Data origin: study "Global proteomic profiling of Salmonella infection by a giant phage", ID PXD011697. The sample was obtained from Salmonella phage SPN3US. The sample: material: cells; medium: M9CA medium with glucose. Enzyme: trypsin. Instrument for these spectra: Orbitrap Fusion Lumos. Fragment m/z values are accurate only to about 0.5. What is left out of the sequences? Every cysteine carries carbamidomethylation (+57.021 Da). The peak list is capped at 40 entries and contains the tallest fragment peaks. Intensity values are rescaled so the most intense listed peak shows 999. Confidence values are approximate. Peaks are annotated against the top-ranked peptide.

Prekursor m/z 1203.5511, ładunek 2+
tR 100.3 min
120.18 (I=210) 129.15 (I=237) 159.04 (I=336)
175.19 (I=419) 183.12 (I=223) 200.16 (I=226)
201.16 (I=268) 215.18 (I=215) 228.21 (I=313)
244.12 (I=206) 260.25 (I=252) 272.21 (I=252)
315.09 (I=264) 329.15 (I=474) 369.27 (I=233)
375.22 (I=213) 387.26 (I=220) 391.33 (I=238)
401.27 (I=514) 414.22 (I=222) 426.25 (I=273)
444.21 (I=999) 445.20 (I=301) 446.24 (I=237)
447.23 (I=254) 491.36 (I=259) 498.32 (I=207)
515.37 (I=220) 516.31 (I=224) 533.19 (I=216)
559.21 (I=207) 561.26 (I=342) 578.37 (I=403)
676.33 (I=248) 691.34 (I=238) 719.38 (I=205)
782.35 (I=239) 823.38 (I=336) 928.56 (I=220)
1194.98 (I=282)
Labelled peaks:
ion	m/z
Imm-F	120.18
y1-H2O	129.15
Imm-W	159.04
a2	200.16
b2	228.21
y2	260.25
b3	329.15
b4-NH3	369.27
y3	375.22
y4	446.24
b5-H2O	515.37
b5-NH3	516.31
b5	533.19
y5	561.26
y6	676.33
a6	691.34
b6	719.38
y7	823.38
y16-H2O++	928.56
Rank 1: NLTGFWIM[+15.9949]PDTGFSFDDADLK
Match probability: 0.99
Mods: oxidation on M8 | Calculated monoisotopic mass: 2405.0886 Da | Intensity explained: 44% | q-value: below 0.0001 | Residues whose order the peaks leave open: N1-L2, G4-F5, I7-S14, L20-K21